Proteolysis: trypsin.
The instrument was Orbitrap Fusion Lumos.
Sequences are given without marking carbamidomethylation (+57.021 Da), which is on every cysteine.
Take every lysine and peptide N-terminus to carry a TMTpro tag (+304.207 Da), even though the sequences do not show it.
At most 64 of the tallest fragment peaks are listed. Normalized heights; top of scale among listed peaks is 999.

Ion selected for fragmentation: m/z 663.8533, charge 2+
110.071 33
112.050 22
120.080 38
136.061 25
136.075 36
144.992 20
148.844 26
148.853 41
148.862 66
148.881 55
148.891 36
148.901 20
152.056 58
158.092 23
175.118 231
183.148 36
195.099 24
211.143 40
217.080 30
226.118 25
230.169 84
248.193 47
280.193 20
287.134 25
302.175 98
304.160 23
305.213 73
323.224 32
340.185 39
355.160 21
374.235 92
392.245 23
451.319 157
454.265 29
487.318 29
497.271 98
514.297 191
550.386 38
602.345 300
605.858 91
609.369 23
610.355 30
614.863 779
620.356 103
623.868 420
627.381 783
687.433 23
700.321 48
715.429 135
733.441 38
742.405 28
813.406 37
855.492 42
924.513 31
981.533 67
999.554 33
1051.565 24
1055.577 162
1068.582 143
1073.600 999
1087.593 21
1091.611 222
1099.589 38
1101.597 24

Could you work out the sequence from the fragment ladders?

From precursor m/z 663.8533 and charge 2+, the neutral mass comes to 1325.692 Da.

y ions: C-terminus first, starting mass water plus a proton (19.018):
y1 175.118: +156.100 = R
y2 304.160: +129.042 = E
y4 514.297: +210.137 = perhaps L/I + P (order unknown)
y5 627.381: +113.084 = L/I
y6 742.405: +115.024 = D
y7 855.492: +113.087 = L/I
Gap from the last y ion to MH+: 471.21 = S(+79.97) with the terminal +304.21

b ions read from the N-terminal end; the starting point is a proton (1.007):
b ion 700.321: +699.314 = an unread stretch
b ion 813.406: +113.085 = L/I

From these steps alone: S[Phospho]LDL[210.137]ER. Mass does not tell L from I, so L stands for either.

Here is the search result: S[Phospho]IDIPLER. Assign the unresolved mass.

PL weighs 210.137, for the gap of 210.137.
Whole peptide: calculated 1325.692 Da, measured 1325.692.

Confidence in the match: secure, 99%
What each peak is: y5 at 627.38, prec-H3PO4^2 at 614.86, b3-H3PO4 at 602.35, y1 at 175.12, y4 at 514.30, b4-H3PO4 at 715.43, y4-NH3 at 497.27, whole tag at 305.21, b3 at 700.32, y7 at 855.49, internal IP at 211.14, internal PLE at 340.19, b4 at 813.41, internal IP-CO at 183.15, y5-NH3 at 610.36, b2-H3PO4 at 487.32, y6 at 742.41, y2-NH3 at 287.13, y1-NH3 at 158.09, y2 at 304.16, y5-H2O at 609.37